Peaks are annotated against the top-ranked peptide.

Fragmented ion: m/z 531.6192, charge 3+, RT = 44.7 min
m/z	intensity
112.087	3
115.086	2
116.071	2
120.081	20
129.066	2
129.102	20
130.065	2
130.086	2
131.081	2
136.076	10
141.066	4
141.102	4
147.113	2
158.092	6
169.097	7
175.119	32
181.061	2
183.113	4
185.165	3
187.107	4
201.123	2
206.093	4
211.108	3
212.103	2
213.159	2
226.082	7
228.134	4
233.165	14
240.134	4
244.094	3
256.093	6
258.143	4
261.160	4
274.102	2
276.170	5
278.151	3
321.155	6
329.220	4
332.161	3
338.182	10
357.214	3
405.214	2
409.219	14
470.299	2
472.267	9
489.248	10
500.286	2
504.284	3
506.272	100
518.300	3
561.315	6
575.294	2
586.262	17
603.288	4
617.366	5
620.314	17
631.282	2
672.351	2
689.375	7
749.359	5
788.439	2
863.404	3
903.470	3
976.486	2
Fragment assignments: 506.27 [y(4)] | 175.12 [y(1)] | 120.08 [imm. F] | 620.31 [y(5)] | 233.17 [a(2)] | 409.22 [y(3)] | 489.25 [y(4)-NH3] | 338.18 [y(2)] | 136.08 [imm. Y] | 226.08 [NE-H2O internal] | 169.10 [PA internal] | 158.09 [y(1)-NH3] | 321.16 [y(2)-NH3] | 276.17 [FK internal] | 749.36 [y(6)] | 617.37 [b(5)] | 261.16 [b(2)] | 228.13 [LN internal] | 141.10 [PA-CO internal] | 603.29 [y(5)-NH3] | 258.14 [KE internal] | 240.13 [KE-H2O internal] | 518.30 [b(4)] | 244.09 [NE internal] | 504.28 [FKEV internal] | 863.40 [y(7)] | 112.09 [imm. R-NH3] | 332.16 [PAY internal] | 357.21 [b(6)-NH3 2+] | 185.17 [VL-CO internal] | 212.10 [NP internal] | 976.49 [y(8)] | 405.21 [FKE internal] | 470.30 [KEVL internal] | 500.29 [b(4)-H2O] | 213.16 [VL internal]
Assignment: IFKEVLNENPAYR, 99%
Modified residues: none | Molecular formula: C73H113N19O21 | Calculated monoisotopic mass: 1591.8358 Da | Precursor mass error: -0.0 ppm | Explained intensity: 72% | Backbone bonds with an ion: 10 of 12 | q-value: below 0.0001 | Species: Priestia megaterium

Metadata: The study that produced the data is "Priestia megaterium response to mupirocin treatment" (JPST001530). Sample origin: Priestia megaterium NBRC 15308 = ATCC 14581. Conditions of this sample: strain: NBRC 15308 (ATCC 14581). Peptides were produced with trypsin as the protease. Recorded on Q Exactive.